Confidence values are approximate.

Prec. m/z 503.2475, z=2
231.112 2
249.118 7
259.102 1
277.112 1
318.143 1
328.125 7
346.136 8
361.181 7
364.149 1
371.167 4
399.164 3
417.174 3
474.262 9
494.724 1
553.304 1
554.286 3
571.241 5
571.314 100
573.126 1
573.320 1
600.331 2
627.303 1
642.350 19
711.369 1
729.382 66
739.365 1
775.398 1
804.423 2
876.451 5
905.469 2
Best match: EFSAPIADR 0.99
Elemental formula: C44H68N12O15 | Precursor mass error: -12.2 ppm | Share of listed intensity explained: 87% | Bond coverage: 6 of 8 | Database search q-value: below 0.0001 | Order not shown by the fragments: A7-R9
Annotation: a2 (249.118); b2-H2O (259.102); b2 (277.112); b3-H2O (346.136); y3 (361.181); b3 (364.149); b4-H2O (417.174); y4 (474.262); y5-H2O (553.304); y5-NH3 (554.286); y5 (571.314); b6-H2O (627.303); y6 (642.350); y7-H2O (711.369); y7 (729.382); y8 (876.451)

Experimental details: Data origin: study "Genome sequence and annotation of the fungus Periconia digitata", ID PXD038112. The biological material was derived from Periconia digitata. Sample conditions: strain: Y3 (CNCM I-4278); material: mycelium. The peptides result from digestion with trypsin. MS used: timsTOF Pro.